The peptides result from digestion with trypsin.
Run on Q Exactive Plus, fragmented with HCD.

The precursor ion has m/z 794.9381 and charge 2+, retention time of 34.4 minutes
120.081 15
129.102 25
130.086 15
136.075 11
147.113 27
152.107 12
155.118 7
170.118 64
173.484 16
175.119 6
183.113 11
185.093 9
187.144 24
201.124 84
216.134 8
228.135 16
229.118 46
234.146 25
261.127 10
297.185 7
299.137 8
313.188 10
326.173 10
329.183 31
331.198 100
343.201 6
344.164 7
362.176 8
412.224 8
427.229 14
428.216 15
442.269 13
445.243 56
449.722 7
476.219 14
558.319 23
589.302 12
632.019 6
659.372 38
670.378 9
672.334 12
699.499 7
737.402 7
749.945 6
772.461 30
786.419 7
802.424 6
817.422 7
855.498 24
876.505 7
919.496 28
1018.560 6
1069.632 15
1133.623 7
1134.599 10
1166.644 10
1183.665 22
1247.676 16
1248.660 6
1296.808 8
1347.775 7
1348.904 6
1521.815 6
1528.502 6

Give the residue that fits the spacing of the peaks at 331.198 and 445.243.
For a gap of 114.045, the match is asparagine (N), with residue mass 114.043.

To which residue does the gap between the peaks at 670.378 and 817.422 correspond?
Gap of 147.044 observed, consistent with residue mass 147.035 for methionine (M) with oxidation.

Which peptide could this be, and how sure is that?
DLINK(hib)M(ox)LTINPSK [good]

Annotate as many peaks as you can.
129.102 y1-H2O; 130.086 y1-NH3; 147.113 y1; 185.093 internal PS; 201.124 a2; 216.134 y2-H2O; 228.135 internal IN; 229.118 b2; 234.146 y2; 261.127 internal M(ox)L; 299.137 internal NPS; 313.188 y3-H2O; 329.183 internal NK(hib); 331.198 y3; 362.176 internal K(hib)M(ox); 412.224 internal INPS; 427.229 y4-H2O; 428.216 y4-NH3; 442.269 internal INK(hib); 445.243 y4; 476.219 internal NK(hib)M(ox); 558.319 y5; 589.302 internal INK(hib)M(ox); 659.372 y6; 670.378 b5; 772.461 y7; 786.419 p-NH3(2+); 817.422 b6; 855.498 y8-CH4SO; 919.496 y8; 1069.632 y9-CH4SO; 1133.623 y9; 1183.665 y10-CH4SO; 1247.676 y10

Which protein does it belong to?
Calcium/calmodulin-dependent protein kinase type II subunit alpha (Camk2a, P11798), residues 246 to 258.

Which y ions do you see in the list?
y1, y2, y3, y4, y5, y6, y7, y8, y9 and y10.